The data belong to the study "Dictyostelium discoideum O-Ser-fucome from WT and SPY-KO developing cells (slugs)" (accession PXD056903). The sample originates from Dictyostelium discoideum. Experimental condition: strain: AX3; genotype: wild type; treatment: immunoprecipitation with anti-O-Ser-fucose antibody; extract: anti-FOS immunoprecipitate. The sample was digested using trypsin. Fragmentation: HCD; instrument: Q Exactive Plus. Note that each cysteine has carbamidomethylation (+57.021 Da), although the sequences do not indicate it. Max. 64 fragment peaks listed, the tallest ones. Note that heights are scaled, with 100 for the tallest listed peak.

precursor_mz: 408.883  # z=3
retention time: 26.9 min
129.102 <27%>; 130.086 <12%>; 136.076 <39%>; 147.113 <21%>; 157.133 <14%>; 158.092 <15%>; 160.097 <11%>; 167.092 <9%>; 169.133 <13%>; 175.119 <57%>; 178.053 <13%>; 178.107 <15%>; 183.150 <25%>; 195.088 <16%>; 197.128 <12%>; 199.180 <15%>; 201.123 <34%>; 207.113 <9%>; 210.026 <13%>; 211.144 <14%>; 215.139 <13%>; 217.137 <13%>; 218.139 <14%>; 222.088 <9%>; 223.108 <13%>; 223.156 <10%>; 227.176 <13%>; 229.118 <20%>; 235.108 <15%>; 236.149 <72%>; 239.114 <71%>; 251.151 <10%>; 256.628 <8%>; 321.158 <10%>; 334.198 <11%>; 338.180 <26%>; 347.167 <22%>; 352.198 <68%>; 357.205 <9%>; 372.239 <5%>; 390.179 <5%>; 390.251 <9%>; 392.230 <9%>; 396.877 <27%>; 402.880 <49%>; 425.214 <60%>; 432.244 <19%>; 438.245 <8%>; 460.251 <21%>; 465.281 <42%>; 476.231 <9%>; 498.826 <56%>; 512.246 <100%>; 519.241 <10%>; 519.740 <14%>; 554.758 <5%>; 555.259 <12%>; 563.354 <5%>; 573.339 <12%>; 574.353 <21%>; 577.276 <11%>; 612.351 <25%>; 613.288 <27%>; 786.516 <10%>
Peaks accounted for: [(175.119, "y1 +R"), (338.180, "y2 +Y"), (425.214, "y3 +S"), (512.246, "y4 +S"), (256.628, "y4^2"), (613.288, "y5 +T"), (239.114, "b2 +TH"), (352.198, "b3 +I"), (465.281, "b4 +L"), (612.351, "b5 +F"), (357.205, "b6^2 +T"), (158.092, "y1-17"), (321.158, "y2-17"), (402.880, "precursor-18^3"), (199.180, "int. IL-28"), (223.156, "int. HI-28"), (227.176, "int. IL"), (251.151, "int. HI"), (136.076, "immonium Y")]
Leading candidate: THILFTSSYR
ID confidence: very high, 99%
Elemental formula: C56H85N15O16
Theoretical neutral mass: 1223.6299 Da
Matched intensity: 47%
From protein: Uncharacterized protein (DDB_G0267804, Q55G58)
Species: Dictyostelium discoideum